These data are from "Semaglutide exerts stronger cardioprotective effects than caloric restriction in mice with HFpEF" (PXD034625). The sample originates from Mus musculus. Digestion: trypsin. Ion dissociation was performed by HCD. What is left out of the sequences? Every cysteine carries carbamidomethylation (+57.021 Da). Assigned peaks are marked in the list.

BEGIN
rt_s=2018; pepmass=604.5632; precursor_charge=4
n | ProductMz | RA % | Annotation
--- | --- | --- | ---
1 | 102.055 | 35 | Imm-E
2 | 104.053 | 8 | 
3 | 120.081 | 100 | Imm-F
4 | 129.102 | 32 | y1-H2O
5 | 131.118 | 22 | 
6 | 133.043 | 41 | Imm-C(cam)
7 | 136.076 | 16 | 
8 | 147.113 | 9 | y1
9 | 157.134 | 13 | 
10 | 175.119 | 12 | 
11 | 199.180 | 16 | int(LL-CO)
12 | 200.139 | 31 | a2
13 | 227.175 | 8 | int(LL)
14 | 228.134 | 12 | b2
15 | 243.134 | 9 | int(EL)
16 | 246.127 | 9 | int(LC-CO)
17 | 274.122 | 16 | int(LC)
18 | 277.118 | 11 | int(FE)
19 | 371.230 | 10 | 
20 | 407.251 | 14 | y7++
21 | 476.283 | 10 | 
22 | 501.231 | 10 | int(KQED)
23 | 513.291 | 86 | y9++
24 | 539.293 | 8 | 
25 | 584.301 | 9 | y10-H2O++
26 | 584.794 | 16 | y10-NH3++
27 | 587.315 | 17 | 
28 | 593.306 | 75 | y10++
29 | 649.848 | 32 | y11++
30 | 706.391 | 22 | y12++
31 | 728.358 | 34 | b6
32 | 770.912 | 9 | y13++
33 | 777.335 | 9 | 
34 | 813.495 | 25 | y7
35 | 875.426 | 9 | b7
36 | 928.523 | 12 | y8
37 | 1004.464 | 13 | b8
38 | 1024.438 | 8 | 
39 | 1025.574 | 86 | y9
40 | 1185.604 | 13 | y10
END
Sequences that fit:
1. NLKQEDFELLCPDGTRK[+27.9949]PVK [leaning]
2. NLKQEDFELLCPDGT[+27.9949]RKPVK [doubtful]